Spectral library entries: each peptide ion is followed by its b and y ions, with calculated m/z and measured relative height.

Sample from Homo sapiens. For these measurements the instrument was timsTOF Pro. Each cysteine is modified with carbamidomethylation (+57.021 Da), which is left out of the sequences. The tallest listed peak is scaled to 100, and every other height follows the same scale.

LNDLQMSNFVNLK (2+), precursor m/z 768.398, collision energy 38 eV
#1 mz 343.161; int 100; label b3
#2 mz 374.240; int 46; label y3
#3 mz 456.245; int 25; label b4
#4 mz 584.304; int 25; label b5
#5 mz 620.377; int 39; label y5
#6 mz 715.344; int 31; label b6
#7 mz 734.420; int 25; label y6
#8 mz 821.452; int 30; label y7
#9 mz 952.492; int 40; label y8
#10 mz 1080.551; int 30; label y9
#11 mz 1193.635; int 42; label y10
#12 mz 1308.662; int 35; label y11

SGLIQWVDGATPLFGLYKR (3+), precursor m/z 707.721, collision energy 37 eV
#1 mz 258.145; int 70; label b3
#2 mz 371.229; int 76; label b4
#3 mz 466.277; int 55; label y3
#4 mz 497.298; int 60; label y8^2
#5 mz 499.287; int 56; label b5
#6 mz 547.821; int 78; label y9^2
#7 mz 579.361; int 58; label y4
#8 mz 611.851; int 16; label y11^2
#9 mz 636.383; int 100; label y5
#10 mz 685.367; int 43; label b6
#11 mz 718.898; int 74; label y13^2
#12 mz 783.451; int 49; label y6
#13 mz 784.435; int 72; label b7
#14 mz 811.938; int 87; label y14^2
#15 mz 875.967; int 48; label y15^2
#16 mz 896.535; int 47; label y7
#17 mz 899.462; int 41; label b8
#18 mz 932.509; int 94; label y16^2
#19 mz 993.588; int 60; label y8
#20 mz 1094.636; int 27; label y9
#21 mz 1128.568; int 43; label b11
#22 mz 1165.673; int 30; label y10
#23 mz 1337.721; int 38; label y12
#24 mz 1436.790; int 16; label y13

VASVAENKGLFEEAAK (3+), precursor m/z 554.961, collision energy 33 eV
#1 mz 218.150; int 48; label y2
#2 mz 418.230; int 100; label y4
#3 mz 547.272; int 38; label y5
#4 mz 653.836; int 98; label y12^2
#5 mz 694.341; int 45; label y6
#6 mz 746.886; int 44; label y14^2
#7 mz 782.404; int 41; label y15^2
#8 mz 807.425; int 61; label y7
#9 mz 864.446; int 46; label y8
#10 mz 1106.584; int 7; label y10
#11 mz 1235.627; int 48; label y11
#12 mz 1306.664; int 45; label y12

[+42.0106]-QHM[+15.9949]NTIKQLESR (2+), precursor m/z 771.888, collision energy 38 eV
#1 mz 391.194; int 29; label y3
#2 mz 504.278; int 89; label y4
#3 mz 632.336; int 100; label y5
#4 mz 760.431; int 70; label y6
#5 mz 873.515; int 31; label y7
#6 mz 1039.499; int 32; label b8
#7 mz 1152.583; int 76; label b9